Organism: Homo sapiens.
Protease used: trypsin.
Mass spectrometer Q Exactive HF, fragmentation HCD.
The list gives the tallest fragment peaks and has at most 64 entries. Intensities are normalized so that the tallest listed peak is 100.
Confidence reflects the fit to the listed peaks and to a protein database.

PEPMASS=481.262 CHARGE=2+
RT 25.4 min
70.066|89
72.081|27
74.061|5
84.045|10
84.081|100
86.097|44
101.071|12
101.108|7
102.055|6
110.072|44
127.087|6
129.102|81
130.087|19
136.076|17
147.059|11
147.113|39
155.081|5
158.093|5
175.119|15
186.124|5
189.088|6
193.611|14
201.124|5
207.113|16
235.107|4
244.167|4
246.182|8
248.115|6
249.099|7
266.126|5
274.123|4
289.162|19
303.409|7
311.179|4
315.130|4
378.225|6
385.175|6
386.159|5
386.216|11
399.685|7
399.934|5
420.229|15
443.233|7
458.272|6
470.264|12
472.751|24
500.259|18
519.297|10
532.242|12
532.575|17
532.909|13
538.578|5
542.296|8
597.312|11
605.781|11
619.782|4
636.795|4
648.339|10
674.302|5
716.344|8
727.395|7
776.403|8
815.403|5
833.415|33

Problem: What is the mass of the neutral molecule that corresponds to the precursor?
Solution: 960.509 Da [(m/z − 1.00728) × 2].

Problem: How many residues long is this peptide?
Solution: It has 8 residues.

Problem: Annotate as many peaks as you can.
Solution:
y1	147.113
y2	246.182
y3	420.229
y4	519.297
y5	648.339
y6	776.403
y7	833.415
b2	186.124
b4	443.233
b5	542.296
b6	716.344
b7	815.403
y1-H2O	129.102
y1-NH3	130.087
a1	101.108
precursor-NH3++	472.751
internal GQE	315.130
imm(V)	72.081
imm(E-H2O)	84.045
imm(K-NH3)	84.081
imm(Q)	101.071
imm(E)	102.055

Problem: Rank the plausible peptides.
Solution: {"KGQEVC(+71.04)VK": 0.90}